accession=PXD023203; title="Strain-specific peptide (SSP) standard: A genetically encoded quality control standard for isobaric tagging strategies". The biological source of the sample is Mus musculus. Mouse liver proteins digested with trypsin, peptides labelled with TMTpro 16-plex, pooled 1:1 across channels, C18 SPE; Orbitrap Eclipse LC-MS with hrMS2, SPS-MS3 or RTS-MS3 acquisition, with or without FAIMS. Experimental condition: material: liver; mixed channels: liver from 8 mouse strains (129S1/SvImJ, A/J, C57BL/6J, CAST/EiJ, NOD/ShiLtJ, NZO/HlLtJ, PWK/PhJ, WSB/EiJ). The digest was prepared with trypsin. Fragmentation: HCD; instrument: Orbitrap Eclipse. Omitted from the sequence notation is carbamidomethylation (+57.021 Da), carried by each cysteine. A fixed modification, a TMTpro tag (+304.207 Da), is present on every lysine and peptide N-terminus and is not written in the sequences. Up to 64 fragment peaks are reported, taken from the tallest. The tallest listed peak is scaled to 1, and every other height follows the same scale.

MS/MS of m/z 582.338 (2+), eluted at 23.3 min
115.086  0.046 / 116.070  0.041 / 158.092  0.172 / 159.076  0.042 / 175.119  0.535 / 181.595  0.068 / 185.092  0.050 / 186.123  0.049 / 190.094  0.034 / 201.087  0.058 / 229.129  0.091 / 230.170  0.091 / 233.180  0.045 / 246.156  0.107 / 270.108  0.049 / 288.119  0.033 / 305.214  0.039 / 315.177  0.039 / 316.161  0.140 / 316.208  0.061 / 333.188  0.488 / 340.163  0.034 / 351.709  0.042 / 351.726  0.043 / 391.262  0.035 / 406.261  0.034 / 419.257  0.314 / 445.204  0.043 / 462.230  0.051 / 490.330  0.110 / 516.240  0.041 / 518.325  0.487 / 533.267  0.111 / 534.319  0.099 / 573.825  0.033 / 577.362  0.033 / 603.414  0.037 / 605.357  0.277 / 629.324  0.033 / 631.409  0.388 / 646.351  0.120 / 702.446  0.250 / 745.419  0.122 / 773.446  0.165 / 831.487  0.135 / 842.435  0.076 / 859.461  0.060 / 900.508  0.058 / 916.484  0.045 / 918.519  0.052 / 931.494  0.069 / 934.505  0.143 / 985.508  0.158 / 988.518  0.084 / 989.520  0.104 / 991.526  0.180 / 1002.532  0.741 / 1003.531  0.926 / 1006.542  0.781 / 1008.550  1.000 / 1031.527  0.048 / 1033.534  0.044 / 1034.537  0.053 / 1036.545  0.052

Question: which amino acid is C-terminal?
Arginine (R)

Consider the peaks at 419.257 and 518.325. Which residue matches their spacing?
Here the gap is 99.068, a match for valine (V) with its residue mass of 99.068.

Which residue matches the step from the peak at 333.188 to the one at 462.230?
The two peaks differ by 129.042; this matches glutamate (E), residue mass 129.043.

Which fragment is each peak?
175.119 (y1 +R); 246.156 (y2 +A); 333.188 (y3 +S); 462.230 (y4 +E); 533.267 (y5 +A); 646.351 (y6 +L); 745.419 (y7 +V); 419.257 (b1 +N); 518.325 (b2 +V); 631.409 (b3 +L); 702.446 (b4 +A); 831.487 (b5 +E); 918.519 (b6 +S); 158.092 (y1-NH3); 229.129 (y2-NH3); 315.177 (y3-H2O); 316.161 (y3-NH3); 445.204 (y4-NH3); 516.240 (y5-NH3); 629.324 (y6-NH3); 900.508 (b6-H2O); 391.262 (a1); 490.330 (a2); 603.414 (a3); 573.825 (precursor-NH3++); 270.108 (internal AES-H2O); 288.119 (internal AES); 305.214 (intact tag)

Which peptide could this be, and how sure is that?
NVLAESAR
Certainty: high
Runners-up: n/a

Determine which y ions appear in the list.
y1, y2, y3, y4, y5, y6 and y7.

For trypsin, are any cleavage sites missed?
Count: 0.

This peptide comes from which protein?
Glutamine amidotransferase-like class 1 domain-containing protein 3, mitochondrial (Gatd3, Q9D172), residues 102 to 109 (not unique: other genes encoding it, 1).

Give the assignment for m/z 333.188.
The peak at m/z 333.188 is the ion y3, which here means the last 3 residues (SAR), charge 1+.